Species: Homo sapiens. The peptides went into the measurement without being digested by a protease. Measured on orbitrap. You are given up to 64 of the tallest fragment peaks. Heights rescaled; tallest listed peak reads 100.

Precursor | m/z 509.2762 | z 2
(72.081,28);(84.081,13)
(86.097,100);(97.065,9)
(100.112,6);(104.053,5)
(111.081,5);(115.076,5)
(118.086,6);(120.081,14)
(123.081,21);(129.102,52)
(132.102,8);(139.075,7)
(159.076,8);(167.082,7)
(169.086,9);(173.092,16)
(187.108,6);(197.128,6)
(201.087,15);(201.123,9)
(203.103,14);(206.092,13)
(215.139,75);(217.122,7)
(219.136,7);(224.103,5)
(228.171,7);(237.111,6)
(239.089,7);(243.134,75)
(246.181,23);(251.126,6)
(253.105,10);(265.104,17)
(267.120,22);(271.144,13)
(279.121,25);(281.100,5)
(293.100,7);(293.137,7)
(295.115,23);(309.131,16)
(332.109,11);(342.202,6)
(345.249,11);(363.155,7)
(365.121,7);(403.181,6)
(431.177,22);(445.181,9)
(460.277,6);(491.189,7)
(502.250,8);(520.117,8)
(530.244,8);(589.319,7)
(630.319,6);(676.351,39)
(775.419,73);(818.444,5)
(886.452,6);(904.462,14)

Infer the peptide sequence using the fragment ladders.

The precursor has m/z 509.2762 and charge 2+, which gives a neutral mass of 1016.538 Da.

Take water plus a proton (19.018) as the start and read the y series from the C-terminus:
y1 118.086: +99.068 = V
y2 246.181: +128.095 = K
y3 345.249: +99.068 = V
y4 460.277: +115.028 = D
y5 589.319: +129.042 = E
y6 676.351: +87.032 = S
y7 775.419: +99.068 = V
y8 904.462: +129.043 = E
From: last y ion; to: whole peptide (MH+); difference: 113.08 = L/I

b series, read from the N-terminus, starting from a proton (1.007):
b2 243.134: +242.127 = tentatively E + L/I, or K + N, order unknown
b3 342.202: +99.068 = V

Calculated mass 1016.539 Da; matched peptide LEVSEDVKV. These steps cannot tell L from I.

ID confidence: 0.99
Peak assignments:
immonium V	72.081
immonium K-17	84.081
immonium L/I	86.097
y1	118.086
internal VS	187.108
a2	215.139
y2-18	228.171
b2	243.134
y2	246.181
internal SED	332.109
b3	342.202
y3	345.249
internal VSED	431.177
y4	460.277
y5	589.319
y6	676.351
y7	775.419
y8-18	886.452
y8	904.462